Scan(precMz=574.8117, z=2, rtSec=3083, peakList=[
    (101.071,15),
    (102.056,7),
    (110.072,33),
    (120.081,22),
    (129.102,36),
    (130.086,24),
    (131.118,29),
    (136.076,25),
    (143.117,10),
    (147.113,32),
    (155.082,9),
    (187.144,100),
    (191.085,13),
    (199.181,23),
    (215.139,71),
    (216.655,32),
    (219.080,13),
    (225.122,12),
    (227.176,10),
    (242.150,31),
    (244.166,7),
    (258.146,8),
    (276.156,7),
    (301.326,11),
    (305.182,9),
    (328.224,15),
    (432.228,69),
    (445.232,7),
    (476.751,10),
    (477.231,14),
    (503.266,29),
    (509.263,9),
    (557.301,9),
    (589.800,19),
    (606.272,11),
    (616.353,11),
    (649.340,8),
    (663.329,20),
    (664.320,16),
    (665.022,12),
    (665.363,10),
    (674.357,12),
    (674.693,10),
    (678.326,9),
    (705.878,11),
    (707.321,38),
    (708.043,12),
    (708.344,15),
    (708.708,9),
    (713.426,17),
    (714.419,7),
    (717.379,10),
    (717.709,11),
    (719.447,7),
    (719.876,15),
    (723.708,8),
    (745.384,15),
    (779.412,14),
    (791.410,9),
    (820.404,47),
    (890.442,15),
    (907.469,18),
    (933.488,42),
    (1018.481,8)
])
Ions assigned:
y1 +K	147.113
y4 +PGM	432.228
y5 +A	503.266
y6 +I	616.353
y7 +Y	779.412
y8 +Q	907.469
b2 +LQ	242.150
y1-H2O	129.102
y1-NH3	130.086
y8-NH3	890.442
b2-NH3	225.122
imm Q	101.071
imm Y	136.076
Proposed peptide: LQQYIAPGMK
Posterior probability: 0.99
Molecular formula: C52H85N13O14S; Mass error: +2.5 ppm; Matched intensity: 27%; Protein match: Ephrin type-B receptor 3 (Ephb3, P54754); Position in protein: 592-601; Measured neutral mass: 1147.609 Da; Order not shown by the fragments: L1-Q2, P7-M9

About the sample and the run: Material from Mus musculus was analysed. Recorded for this sample: strain: C57BL/10J; extract: SDS lysate, MED FASP LysC and trypsin digest. Proteins were digested with trypsin. Fragmentation was carried out by HCD, with Q Exactive HF as the instrument.